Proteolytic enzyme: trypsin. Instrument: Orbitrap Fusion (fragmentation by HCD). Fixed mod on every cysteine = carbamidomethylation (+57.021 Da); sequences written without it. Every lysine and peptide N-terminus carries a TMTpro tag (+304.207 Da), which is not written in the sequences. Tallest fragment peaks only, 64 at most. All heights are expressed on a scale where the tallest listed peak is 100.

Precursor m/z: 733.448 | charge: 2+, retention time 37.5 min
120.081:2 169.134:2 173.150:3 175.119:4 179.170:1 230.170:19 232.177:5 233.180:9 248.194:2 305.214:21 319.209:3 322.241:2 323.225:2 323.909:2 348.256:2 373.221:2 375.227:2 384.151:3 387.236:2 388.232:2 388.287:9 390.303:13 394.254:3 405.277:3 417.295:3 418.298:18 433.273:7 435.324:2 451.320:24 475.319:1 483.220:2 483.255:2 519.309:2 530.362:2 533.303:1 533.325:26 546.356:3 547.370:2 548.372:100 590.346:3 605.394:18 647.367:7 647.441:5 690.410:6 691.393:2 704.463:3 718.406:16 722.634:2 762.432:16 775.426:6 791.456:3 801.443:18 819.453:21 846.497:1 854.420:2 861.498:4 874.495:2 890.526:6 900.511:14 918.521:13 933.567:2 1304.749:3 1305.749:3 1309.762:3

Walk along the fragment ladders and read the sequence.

Since the precursor at m/z 733.448 has charge 2+, its neutral mass is 1464.881 Da.

y series, C-terminal residue first, counted from water plus a proton (19.018):
y1 451.320: +432.302 = K(+304.21)
y2 548.372: +97.052 = P
y3 647.441: +99.069 = V
y? 933.567: +286.126 = residues not identified by this step
Beyond the last y ion, up to the whole peptide (MH+): 532.32 = possibly D + L/I, or E + V, after taking off the terminal +304.21

b ions, from the N-terminus, starting at a proton (1.007):
b1 418.298: +417.291 = L/I with the terminal +304.21
b2 533.325: +115.027 = D
b3 590.346: +57.021 = G
b4 647.367: +57.021 = G
b5 718.406: +71.039 = A
b6 819.453: +101.047 = T
b7 918.521: +99.068 = V
Step from the final b ion to the whole peptide (MH+ - H2O): 529.36 = possibly K(+304.21) + P

The spectrum matches LDGGATVPK, whose calculated mass is 1464.880 Da. Caveat: nothing in these steps tells L from I.

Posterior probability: 99%
Explained peaks:
y2: 548.372
b2: 533.325
y1: 451.320
b6: 819.453
tag ion: 305.214
b1: 418.298
b6-H2O: 801.443
b5: 718.406
b7-H2O: 900.511
a1: 390.303
b7: 918.521
b4: 647.367
a7: 890.526
a5: 690.410
y3: 647.441
b3: 590.346
a6: 791.456
y7: 933.567
y2-H2O: 530.362